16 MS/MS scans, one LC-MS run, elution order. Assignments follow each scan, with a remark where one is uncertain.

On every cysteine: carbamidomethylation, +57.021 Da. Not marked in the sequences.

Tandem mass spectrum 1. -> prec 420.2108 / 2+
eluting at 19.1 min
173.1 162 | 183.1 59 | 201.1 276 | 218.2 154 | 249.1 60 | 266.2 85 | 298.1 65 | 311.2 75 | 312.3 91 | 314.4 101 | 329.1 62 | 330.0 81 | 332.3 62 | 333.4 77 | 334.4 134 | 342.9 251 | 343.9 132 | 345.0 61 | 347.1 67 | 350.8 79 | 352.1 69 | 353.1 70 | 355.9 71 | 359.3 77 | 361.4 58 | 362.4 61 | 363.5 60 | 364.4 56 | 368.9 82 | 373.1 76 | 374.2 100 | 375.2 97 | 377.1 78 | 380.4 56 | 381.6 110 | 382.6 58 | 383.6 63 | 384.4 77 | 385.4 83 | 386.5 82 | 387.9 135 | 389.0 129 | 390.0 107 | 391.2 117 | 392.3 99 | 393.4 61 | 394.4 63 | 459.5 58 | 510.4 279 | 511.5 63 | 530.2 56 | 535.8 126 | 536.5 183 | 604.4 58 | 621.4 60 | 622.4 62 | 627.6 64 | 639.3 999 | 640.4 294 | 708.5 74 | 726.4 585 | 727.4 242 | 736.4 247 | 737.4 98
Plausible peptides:
1. LSEYEAK (0.95)
What each peak is:
y2 218.2
y4 510.4
y5 639.3
y6 726.4
y5-H2O 621.4
y6-H2O 708.5
b2-H2O 183.1
b3-H2O 312.3
b5-H2O 604.4
y4 iso1 511.5
y5 iso1 640.4
y6 iso1 727.4

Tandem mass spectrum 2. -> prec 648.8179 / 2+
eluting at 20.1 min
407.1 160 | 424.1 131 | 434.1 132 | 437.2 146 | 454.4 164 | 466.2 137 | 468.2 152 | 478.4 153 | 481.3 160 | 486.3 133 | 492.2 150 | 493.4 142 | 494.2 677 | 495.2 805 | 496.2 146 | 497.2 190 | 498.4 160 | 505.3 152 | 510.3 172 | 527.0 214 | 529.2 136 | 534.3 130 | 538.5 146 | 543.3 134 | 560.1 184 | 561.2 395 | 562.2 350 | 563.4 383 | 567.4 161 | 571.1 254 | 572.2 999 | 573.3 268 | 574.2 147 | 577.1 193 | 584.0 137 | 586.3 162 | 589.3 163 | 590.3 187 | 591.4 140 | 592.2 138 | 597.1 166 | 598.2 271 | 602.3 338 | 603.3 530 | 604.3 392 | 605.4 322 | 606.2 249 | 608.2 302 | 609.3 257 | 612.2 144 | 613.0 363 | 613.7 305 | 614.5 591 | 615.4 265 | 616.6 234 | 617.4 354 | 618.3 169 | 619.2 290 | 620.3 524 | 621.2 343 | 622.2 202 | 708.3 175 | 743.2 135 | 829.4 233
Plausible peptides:
1. PGNQASAVPQGDR (0.60)
2. something else (0.40)
What each peak is:
y5 572.2
y8 829.4
b5 468.2
b8-NH3 708.3
y5 iso1 573.3

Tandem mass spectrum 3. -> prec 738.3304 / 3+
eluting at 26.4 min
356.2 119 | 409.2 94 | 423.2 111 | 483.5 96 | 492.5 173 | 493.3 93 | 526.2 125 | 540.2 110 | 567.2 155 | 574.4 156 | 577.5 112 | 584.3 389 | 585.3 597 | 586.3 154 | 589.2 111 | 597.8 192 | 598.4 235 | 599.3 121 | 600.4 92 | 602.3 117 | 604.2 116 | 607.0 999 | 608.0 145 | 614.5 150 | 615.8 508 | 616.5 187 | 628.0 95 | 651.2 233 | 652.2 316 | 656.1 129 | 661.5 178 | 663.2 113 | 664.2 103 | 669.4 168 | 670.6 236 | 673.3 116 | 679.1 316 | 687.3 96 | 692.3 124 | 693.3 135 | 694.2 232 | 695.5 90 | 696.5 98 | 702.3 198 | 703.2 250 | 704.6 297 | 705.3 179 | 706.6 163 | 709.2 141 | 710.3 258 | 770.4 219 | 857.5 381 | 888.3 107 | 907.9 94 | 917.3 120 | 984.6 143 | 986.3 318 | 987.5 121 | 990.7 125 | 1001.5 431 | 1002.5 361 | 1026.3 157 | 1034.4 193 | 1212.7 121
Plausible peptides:
1. QVREEASSNPEESTCQFSK (0.99)
What each peak is:
y5 669.4
y6 770.4
y7 857.5
y8 986.3
y10 1212.7
y10++ 607.0
b9 1001.5
b11++ 614.5
b12++ 679.1
b16++ 917.3
b17++ 990.7
a3 356.2

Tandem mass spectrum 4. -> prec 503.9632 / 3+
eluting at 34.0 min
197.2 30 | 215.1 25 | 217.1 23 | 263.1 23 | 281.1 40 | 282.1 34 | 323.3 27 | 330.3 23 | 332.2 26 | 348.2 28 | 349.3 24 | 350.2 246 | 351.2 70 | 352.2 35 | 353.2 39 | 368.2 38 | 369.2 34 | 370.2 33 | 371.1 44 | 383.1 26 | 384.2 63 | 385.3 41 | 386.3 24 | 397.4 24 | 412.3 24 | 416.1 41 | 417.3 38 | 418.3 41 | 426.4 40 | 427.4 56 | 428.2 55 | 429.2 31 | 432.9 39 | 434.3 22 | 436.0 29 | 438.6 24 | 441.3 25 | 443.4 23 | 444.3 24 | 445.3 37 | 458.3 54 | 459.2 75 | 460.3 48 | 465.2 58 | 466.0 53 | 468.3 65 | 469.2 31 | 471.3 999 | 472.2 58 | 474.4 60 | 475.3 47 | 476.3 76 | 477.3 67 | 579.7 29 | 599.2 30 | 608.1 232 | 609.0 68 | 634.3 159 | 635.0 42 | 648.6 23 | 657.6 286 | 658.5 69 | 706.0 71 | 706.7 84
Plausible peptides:
1. VPVGTQQGDKLVLR (0.90)
What each peak is:
y11++ 608.1
y12++ 657.6
y13+++ 471.3
b2 197.2

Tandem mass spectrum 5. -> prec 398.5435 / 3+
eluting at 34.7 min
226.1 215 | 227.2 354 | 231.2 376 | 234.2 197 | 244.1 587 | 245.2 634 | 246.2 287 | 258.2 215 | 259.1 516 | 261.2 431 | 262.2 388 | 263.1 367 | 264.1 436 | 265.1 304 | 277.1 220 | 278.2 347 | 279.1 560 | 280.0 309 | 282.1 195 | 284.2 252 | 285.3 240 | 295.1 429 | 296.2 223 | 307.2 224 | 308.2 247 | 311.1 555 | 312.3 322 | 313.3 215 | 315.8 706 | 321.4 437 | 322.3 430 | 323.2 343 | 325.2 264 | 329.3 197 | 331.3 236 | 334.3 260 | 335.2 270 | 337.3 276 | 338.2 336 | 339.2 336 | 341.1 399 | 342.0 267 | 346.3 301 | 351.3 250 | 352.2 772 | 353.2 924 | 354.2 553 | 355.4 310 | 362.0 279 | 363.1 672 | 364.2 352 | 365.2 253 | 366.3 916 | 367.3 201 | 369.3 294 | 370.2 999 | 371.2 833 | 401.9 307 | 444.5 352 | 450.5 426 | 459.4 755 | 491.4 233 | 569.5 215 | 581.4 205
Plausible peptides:
1. EFDATLDKVR (0.90)
What each peak is:
y5++ 315.8
y6++ 366.3
y7++ 401.9
y8++ 459.4
b2 277.1

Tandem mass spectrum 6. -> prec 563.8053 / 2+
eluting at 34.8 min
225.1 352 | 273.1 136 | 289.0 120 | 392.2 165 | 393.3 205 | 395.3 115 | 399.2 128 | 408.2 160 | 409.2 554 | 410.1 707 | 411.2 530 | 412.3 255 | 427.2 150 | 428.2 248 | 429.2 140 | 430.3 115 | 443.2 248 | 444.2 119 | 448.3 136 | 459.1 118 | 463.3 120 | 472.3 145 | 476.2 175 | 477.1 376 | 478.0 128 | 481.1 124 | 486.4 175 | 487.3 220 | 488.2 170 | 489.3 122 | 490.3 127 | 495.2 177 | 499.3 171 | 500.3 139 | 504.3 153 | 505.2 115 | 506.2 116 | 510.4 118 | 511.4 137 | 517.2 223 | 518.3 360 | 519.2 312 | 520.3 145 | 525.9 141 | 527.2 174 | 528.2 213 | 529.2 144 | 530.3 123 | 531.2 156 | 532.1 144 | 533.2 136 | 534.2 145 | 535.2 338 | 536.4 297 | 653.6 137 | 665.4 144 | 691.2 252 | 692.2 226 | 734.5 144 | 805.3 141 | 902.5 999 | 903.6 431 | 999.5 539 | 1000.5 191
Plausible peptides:
1. HSPLMISVSR (0.98)
What each peak is:
y4 448.3
y7 805.3
y8 902.5
y9++ 495.2
b2 225.1
y8 iso1 903.6

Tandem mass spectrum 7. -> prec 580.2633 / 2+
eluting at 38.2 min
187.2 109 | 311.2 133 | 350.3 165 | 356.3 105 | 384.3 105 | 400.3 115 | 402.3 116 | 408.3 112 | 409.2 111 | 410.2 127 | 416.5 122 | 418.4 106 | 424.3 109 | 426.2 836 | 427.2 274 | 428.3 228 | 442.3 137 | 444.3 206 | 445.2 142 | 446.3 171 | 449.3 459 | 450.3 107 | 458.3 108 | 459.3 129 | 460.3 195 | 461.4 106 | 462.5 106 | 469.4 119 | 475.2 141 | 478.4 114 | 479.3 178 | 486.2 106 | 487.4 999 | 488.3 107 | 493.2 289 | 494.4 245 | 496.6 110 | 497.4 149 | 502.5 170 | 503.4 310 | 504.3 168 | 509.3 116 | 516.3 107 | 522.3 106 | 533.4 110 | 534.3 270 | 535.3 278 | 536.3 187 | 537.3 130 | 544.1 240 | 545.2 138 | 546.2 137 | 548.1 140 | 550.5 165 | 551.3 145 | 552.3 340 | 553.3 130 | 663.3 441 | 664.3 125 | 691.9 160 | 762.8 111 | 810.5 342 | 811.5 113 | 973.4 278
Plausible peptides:
1. SVYFVDGGCR (0.98)
What each peak is:
y4 449.3
y6 663.3
y7 810.5
y8 973.4
y8++ 487.4
b2 187.2
b3 350.3
b4 497.4
b4-H2O 479.3
a4 469.4
y4 iso1 450.3
y6 iso1 664.3
y7 iso1 811.5

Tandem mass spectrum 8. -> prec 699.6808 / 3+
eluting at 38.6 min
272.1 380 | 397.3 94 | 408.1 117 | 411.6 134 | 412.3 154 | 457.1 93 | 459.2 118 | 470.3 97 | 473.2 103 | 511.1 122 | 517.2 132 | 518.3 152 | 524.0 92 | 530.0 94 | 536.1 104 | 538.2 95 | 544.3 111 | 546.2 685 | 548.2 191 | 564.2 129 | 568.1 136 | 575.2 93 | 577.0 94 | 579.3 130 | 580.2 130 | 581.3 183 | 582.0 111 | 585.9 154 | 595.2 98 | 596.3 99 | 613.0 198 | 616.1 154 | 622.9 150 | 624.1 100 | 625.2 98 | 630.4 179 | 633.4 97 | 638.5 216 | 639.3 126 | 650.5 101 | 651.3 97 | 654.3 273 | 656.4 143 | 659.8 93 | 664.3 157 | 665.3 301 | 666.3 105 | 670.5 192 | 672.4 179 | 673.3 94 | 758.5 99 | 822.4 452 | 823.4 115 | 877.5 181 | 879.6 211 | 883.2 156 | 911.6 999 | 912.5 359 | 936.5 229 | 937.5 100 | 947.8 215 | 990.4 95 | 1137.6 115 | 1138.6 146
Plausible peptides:
1. FKGPEDKLFVNPM(+15.99)ATSDGK (0.90)
What each peak is:
y8 822.4
y9 936.5
y10++ 518.3
y16++ 883.2
y17++ 911.6
b10++ 581.3
b11++ 638.5
b17++ 947.8
b6-H2O 656.4
y8 iso1 823.4
y9 iso1 937.5

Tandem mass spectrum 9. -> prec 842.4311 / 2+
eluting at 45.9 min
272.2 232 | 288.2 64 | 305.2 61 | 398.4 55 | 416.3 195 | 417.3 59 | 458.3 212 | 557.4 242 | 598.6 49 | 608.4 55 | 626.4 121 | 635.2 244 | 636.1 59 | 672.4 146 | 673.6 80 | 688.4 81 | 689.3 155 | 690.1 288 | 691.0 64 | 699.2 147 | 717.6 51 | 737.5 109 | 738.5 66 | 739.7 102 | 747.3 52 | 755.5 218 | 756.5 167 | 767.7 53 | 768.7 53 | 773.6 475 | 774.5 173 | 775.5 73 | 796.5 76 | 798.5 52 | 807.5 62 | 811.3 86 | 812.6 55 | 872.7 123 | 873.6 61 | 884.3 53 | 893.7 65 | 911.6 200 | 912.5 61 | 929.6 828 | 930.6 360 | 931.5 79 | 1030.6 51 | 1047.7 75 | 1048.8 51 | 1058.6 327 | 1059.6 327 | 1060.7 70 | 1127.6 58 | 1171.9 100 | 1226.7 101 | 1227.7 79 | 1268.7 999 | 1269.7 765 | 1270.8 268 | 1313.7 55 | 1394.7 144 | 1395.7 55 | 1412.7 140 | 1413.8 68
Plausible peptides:
1. TGEQPIEGVTDVSVPR (0.99)
What each peak is:
y2 272.2
y4 458.3
y5 557.4
y6 672.4
y7 773.6
y8 872.7
y9 929.6
y10 1058.6
y11 1171.9
y12 1268.7
y12++ 635.2
y13++ 699.2
b3 288.2
b4 416.3
b6 626.4
b7 755.5
b9 911.6
b11 1127.6
b12 1226.7
b13 1313.7
b14 1412.7
y13-H2O++ 690.1
b4-H2O 398.4
b6-H2O 608.4
b7-H2O 737.5
b14-H2O 1394.7
b4 iso1 417.3
y6 iso1 673.6
y7 iso1 774.5
y8 iso1 873.6
y9 iso1 930.6
b12 iso1 1227.7
y12 iso1 1269.7
b14 iso1 1413.8

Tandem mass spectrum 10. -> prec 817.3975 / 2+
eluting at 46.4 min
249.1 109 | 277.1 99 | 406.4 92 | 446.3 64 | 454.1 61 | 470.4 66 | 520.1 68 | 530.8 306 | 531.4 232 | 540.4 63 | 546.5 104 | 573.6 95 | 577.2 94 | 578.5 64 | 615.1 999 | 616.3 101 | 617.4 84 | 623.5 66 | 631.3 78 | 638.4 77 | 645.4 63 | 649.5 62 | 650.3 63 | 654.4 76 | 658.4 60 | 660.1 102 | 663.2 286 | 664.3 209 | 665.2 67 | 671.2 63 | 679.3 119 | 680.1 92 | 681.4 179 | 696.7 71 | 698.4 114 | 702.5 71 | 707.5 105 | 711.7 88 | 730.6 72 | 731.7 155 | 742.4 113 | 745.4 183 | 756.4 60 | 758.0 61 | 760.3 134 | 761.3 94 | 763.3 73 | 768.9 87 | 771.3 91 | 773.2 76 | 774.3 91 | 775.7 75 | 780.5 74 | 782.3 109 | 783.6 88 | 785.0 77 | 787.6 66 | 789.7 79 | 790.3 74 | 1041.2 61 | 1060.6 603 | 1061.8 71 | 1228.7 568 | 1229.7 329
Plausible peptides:
1. IYEPAPSMEALQER (0.99)
What each peak is:
y5 616.3
y6 745.4
y9 1060.6
y9++ 530.8
y11 1228.7
y11++ 615.1
y12++ 679.3
b2 277.1
b3 406.4
a2 249.1
y9 iso1 1061.8
y11 iso1 1229.7

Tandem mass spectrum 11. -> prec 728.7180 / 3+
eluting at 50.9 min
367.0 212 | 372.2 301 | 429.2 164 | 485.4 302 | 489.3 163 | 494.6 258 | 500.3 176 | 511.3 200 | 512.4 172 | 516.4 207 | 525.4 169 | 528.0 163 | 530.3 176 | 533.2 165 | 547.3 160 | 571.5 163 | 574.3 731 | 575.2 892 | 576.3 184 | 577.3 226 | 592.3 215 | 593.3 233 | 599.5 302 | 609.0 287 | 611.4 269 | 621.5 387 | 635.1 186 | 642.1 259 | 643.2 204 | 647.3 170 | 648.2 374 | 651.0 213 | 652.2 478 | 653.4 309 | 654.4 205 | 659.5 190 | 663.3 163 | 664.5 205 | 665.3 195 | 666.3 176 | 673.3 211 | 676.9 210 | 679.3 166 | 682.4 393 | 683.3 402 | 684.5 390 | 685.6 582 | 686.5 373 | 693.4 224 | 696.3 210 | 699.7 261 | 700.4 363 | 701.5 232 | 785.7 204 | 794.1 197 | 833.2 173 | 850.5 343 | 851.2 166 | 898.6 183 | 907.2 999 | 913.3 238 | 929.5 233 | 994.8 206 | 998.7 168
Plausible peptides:
1. ELESAGGKSEDEIQLLIPQK (0.90)
What each peak is:
y4 485.4
y18+++ 648.2
b5 530.3
b13++ 673.3
b15++ 794.1
b16++ 850.5
y3 or b3 372.2
y17++ or b17++ 907.2

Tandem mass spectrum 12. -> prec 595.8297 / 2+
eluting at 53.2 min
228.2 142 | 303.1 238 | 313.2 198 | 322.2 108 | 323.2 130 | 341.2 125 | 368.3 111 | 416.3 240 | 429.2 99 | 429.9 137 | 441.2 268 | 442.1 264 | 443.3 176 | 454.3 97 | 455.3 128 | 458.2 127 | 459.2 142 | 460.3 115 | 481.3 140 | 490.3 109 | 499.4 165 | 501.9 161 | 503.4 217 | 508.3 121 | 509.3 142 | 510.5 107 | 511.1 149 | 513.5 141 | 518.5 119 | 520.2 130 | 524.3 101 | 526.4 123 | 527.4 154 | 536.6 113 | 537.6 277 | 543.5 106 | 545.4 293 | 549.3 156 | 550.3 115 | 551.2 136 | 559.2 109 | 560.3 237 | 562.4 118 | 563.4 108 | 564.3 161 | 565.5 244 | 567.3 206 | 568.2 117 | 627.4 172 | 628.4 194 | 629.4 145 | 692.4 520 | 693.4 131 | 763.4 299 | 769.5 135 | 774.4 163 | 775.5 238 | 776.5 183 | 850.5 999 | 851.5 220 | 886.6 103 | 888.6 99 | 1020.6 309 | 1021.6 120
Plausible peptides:
1. AVGLSAFELAGR (0.99)
What each peak is:
y3 303.1
y4 416.3
y5 545.4
y6 692.4
y7 763.4
y8 850.5
y10 1020.6
b3 228.2
b4 341.2
b6 499.4
b8 775.5
b9 888.6
y5-H2O 527.4
b4-H2O 323.2
b6-H2O 481.3
b7-H2O 628.4
a4 313.2
y6 iso1 693.4
y8 iso1 851.5
y10 iso1 1021.6

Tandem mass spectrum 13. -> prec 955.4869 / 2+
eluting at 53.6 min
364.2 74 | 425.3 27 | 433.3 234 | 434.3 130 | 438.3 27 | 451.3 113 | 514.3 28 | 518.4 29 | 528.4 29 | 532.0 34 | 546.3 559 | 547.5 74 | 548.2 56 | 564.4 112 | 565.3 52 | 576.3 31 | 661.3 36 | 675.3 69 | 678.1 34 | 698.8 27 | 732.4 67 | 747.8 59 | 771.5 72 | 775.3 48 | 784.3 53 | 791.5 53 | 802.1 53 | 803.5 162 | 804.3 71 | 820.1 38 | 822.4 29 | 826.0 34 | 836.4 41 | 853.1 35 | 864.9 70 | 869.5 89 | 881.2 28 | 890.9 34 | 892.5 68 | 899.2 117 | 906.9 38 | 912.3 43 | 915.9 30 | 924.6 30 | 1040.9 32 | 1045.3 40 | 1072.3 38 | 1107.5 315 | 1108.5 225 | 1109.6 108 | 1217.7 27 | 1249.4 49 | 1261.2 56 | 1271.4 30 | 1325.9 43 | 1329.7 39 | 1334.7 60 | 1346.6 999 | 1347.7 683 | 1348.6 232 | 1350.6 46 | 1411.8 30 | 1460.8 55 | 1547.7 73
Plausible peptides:
1. (+42.01)-AHLSLPAAPSTMDASAVTK (0.99)
What each peak is:
y6 576.3
y8 822.4
y11 1107.5
y14 1346.6
y18++ 899.2
b3 364.2
b4 451.3
b5 564.4
b6 661.3
b7 732.4
b8 803.5
b13 1334.7
y14-NH3 1329.7
b4-H2O 433.3
b5-H2O 546.3
b5-H2O iso1 547.5
b5 iso1 565.3
y11 iso1 1108.5
y14 iso1 1347.7

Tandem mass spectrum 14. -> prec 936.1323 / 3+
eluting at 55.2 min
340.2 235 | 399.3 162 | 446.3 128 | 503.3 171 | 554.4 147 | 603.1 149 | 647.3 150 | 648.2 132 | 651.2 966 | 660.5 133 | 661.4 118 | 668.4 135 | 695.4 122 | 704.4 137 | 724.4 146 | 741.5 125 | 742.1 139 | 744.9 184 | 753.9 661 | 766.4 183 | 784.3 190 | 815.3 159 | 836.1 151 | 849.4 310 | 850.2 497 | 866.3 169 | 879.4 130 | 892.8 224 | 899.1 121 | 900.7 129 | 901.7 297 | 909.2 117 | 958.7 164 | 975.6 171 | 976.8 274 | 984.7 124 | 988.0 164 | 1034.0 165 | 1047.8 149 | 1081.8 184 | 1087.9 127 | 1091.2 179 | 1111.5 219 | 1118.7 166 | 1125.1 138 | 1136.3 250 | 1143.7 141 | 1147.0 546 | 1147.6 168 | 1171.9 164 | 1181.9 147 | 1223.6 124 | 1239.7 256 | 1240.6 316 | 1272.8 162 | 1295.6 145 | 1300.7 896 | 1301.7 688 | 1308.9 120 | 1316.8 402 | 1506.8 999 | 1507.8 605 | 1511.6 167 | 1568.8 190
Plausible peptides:
1. EASGAVGPADQQQPAVPEVTDVTLEAAR (0.90)
What each peak is:
y4 446.3
y6 660.5
y9 975.6
y12 1300.7
y15++ 784.3
y18++ 976.8
y19++ 1034.0
y22++ 1147.0
b12 1111.5
b13 1239.7
b15++ 704.4
b16 1506.8
b16++ 753.9
b27++ 1316.8
y7-H2O 741.5
b15-H2O++ 695.4
b16-H2O++ 744.9
y12++ or b8-H2O 651.2
y12 iso1 1301.7
b16 iso1 1507.8

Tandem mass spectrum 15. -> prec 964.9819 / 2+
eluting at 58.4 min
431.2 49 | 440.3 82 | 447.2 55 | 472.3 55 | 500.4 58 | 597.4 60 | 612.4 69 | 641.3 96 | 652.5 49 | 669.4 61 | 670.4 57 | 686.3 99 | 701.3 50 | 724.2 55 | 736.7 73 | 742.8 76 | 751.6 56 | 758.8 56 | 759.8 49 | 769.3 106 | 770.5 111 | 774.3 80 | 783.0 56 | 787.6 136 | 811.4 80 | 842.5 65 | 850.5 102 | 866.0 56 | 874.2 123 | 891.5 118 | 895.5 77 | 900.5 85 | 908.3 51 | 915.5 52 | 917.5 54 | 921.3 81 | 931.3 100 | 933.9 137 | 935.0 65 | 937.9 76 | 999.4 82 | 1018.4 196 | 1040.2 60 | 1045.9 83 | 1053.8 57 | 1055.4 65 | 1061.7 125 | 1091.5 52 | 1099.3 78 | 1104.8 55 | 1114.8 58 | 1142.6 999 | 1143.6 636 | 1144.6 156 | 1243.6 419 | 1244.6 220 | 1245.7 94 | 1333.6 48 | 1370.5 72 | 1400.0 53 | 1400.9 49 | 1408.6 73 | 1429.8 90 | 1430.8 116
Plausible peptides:
1. VVGDEWTPENEILTAAGK (0.90)
What each peak is:
y5 447.2
y11 1142.6
y12 1243.6
y13 1429.8
y16++ 866.0
y17++ 915.5
b5 500.4
b6 686.3
b7 787.6
b7-H2O 769.3
a5 472.3
y11 iso1 1143.6
y12 iso1 1244.6

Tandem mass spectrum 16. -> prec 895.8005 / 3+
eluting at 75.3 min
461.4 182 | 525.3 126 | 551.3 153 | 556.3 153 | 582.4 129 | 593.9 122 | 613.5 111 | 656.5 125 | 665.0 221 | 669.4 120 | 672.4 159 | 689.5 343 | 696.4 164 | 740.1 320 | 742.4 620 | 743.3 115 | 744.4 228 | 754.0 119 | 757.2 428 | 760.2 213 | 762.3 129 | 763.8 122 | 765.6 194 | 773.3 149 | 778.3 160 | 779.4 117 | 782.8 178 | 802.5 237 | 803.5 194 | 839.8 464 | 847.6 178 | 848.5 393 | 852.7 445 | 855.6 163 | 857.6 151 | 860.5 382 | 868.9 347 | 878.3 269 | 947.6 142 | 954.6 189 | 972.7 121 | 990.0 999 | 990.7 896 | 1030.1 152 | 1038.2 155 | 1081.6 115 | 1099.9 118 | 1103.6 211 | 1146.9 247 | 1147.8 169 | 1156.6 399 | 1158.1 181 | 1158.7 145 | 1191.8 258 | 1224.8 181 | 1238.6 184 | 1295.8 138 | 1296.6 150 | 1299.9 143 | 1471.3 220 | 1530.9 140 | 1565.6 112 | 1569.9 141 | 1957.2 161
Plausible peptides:
1. DAGAAQLAQCIPVTVSLSTLDLTANR (0.90)
What each peak is:
y4 461.4
y6 689.5
y7 802.5
y9 990.7
y10 1103.6
y13++ 696.4
y19++ 1030.1
b13 1295.8
b17++ 848.5
y5-H2O 556.3
y6-NH3 672.4
y15-NH3 1569.9
b11-H2O 1081.6
b17-H2O++ 839.8
b20-H2O++ 990.0

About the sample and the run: The sample was sourced from Trypanosoma cruzi Dm28c. Experimental condition: strain: Dm28c; genotype: wild type. Digestion enzyme: trypsin. Mass spectrometer: LTQ Orbitrap XL ETD. Fragment m/z values are accurate only to about 0.5.